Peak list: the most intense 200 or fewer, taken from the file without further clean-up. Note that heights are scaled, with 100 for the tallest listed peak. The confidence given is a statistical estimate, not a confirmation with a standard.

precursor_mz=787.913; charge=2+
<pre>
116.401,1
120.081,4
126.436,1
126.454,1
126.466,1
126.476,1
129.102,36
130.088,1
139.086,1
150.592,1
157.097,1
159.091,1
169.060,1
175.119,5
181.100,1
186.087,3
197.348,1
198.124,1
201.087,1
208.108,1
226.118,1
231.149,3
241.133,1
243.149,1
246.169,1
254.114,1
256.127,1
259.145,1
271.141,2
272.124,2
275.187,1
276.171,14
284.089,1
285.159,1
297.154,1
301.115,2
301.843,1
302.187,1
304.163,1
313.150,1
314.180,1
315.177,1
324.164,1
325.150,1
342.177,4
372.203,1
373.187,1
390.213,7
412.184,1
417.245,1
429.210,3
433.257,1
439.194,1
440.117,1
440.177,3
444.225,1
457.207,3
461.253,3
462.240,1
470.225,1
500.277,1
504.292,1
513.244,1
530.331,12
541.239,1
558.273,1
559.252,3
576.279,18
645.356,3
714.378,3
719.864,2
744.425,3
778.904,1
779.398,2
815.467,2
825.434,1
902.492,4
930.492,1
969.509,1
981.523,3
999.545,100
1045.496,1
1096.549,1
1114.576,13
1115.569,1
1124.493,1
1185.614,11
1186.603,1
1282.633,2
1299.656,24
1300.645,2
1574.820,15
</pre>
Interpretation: FKNADPSAVDLLER - 0.99
PTMs: none
Elemental formula: C69H111N19O23
Calculated mass: 1573.8100 Da
Bond coverage: 13 of 13
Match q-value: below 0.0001
Protein: Mitogen-activated protein kinase (SMACR_09127, A0A8S8ZEY7)
Taxon: Sordaria macrospora
Measured neutral mass: 1573.811 Da
Residues whose order the peaks leave open: none
Annotated peaks: {"175.119": "y1", "304.163": "y2", "417.245": "y3", "530.331": "y4", "645.356": "y5", "744.425": "y6", "815.467": "y7", "902.492": "y8", "999.545": "y9", "500.277": "y9^2", "1114.576": "y10", "1185.614": "y11", "1299.656": "y12", "714.378": "y13^2", "276.171": "b2", "390.213": "b3", "461.253": "b4", "576.279": "b5", "1045.496": "b10", "1282.633": "y12-NH3", "259.145": "b2-NH3", "372.203": "b3-H2O", "373.187": "b3-NH3", "444.225": "b4-NH3", "559.252": "b5-NH3", "433.257": "a4", "778.904": "parent-H2O^2", "779.398": "parent-NH3^2", "1574.820": "parent", "186.087": "internal NA", "256.127": "internal PSA", "301.115": "internal NAD", "314.180": "internal KNA", "429.210": "internal KNAD", "470.225": "internal PSAVD", "120.081": "F immonium"}

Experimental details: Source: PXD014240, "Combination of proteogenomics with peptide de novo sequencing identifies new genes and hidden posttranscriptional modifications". The sample was obtained from Sordaria macrospora. The enzyme used for digestion was trypsin.